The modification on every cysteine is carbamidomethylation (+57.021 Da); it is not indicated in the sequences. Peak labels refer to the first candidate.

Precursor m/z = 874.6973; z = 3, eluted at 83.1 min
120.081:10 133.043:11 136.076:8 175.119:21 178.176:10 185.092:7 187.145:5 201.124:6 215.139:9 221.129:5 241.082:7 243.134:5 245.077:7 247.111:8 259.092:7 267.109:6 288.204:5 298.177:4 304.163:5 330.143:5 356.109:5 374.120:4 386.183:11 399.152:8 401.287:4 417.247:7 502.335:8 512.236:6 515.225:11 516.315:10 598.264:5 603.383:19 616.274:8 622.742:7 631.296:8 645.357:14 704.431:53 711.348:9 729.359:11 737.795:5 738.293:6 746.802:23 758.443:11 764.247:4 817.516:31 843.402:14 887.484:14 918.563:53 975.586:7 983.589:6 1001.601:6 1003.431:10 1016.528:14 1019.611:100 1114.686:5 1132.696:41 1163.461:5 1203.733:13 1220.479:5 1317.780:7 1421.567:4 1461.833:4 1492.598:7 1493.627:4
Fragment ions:
175.12  y1 +R
304.16  y2 +E
417.25  y3 +L
516.32  y4 +V
645.36  y5 +E
758.44  y6 +L
887.48  y7 +E
1016.53  y8 +E
259.09  b2 +EE
374.12  b3 +D
241.08  b2-H2O
356.11  b3-H2O
Proposed sequence: EEDEEEEEDDEDLEELEVLER (99%)
Chemical formula: C105H160N24O54
Calculated monoisotopic mass: 2621.0512 Da
Precursor mass error: +7.2 ppm
Share of listed intensity explained: 16%
Backbone bonds with an ion: 10 of 20
Protein: Reticulon-4 (Rtn4, Q99P72)
Location: 38-58
Species: Mus musculus
Order not fixed by the main ion series: E4-L13

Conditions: Conditions of this sample: organism: Mus musculus; material: brain; treatment: sialidase. The proteins underwent trypsin digestion. Run on Orbitrap Fusion Lumos, fragmented with HCD.